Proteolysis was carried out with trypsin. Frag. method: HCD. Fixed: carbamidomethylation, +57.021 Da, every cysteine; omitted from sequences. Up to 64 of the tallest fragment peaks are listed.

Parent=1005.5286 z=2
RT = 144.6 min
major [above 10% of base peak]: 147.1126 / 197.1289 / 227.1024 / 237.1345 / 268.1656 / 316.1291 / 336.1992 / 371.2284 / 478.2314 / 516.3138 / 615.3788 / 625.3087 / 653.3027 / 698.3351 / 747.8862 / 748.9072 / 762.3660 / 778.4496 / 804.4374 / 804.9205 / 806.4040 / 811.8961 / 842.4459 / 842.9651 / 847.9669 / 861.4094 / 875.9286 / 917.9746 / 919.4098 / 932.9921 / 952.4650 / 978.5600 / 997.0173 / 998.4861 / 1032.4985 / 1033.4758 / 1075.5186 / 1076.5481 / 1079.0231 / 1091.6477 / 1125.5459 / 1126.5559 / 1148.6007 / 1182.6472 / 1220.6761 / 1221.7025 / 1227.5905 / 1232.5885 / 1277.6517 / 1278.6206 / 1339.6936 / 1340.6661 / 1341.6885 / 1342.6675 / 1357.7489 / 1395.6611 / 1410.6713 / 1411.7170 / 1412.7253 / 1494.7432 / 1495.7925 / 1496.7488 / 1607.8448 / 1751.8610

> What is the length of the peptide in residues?
A total of 16 residues.

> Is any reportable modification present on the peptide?
No, none to report.

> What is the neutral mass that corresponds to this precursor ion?
The calculation (m/z − 1.00728) × 2 returns 2009.043 Da.

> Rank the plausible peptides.
- WESLHHELSLYVQQLK (confidence 99%)

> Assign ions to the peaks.
147.1126 is y1 +K | 516.3138 is y4 +QQL | 615.3788 is y5 +V | 778.4496 is y6 +Y | 978.5600 is y8 +SL | 1091.6477 is y9 +L | 1220.6761 is y10 +E | 1357.7489 is y11 +H | 804.4374 is y13^2+ +LH | 847.9669 is y14^2+ +S | 316.1291 is b2 +WE | 653.3027 is b5 +SLH | 919.4098 is b7 +HE | 1032.4985 is b8 +L | 1232.5885 is b10 +SL | 1395.6611 is b11 +Y | 698.3351 is b11^2+ | 1494.7432 is b12 +V | 747.8862 is b12^2+ | 811.8961 is b13^2+ +Q | 875.9286 is b14^2+ +Q | 371.2284 is y3-NH3 | 625.3087 is a5 | 997.0173 is prec-NH3^2+

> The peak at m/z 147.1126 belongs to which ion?
The peak at m/z 147.1126 is the ion y1, which here means the last residue (K), charge 1+.

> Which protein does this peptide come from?
Nesprin-2 (SYNE2, Q8WXH0), residues 926 to 941.

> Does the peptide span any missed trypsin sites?
No, none.